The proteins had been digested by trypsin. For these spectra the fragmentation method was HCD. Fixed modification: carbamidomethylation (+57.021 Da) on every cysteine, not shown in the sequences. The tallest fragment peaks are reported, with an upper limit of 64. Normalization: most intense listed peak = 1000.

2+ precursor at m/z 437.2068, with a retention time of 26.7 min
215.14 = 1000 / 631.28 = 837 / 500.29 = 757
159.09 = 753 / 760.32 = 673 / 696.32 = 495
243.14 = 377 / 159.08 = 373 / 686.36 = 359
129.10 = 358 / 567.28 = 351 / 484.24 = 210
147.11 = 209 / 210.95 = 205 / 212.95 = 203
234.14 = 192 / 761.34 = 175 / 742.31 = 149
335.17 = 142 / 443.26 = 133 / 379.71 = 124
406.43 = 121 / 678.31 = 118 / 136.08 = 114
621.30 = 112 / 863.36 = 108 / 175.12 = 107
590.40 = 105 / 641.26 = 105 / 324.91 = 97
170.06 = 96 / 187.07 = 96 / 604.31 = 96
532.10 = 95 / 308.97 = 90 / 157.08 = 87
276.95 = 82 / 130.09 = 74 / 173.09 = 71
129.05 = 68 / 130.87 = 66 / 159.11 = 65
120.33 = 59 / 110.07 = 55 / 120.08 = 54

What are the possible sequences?
LEM(+15.99)SYSK (0.99)

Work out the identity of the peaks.
y1 (147.11), y2 (234.14), y4 (484.24), y5 (631.28), y6 (760.32), b2 (243.14), y1-H2O (129.10), y1-NH3 (130.09), y5-CH4SO (567.28), y6-CH4SO (696.32), y6-H2O (742.31), a2 (215.14), Y immonium (136.08)

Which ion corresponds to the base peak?
What appears at m/z 215.14 is a2, namely the first 2 residues (LE), charge 1+, minus CO.

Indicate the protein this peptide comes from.
UDP-N-acetylglucosamine--dolichyl-phosphate N-acetylglucosaminephosphotransferase (DPAGT1, Q9H3H5), residues 314 to 320.

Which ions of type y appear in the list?
y1, y2, y4, y5 and y6.

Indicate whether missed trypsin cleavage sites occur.
Zero.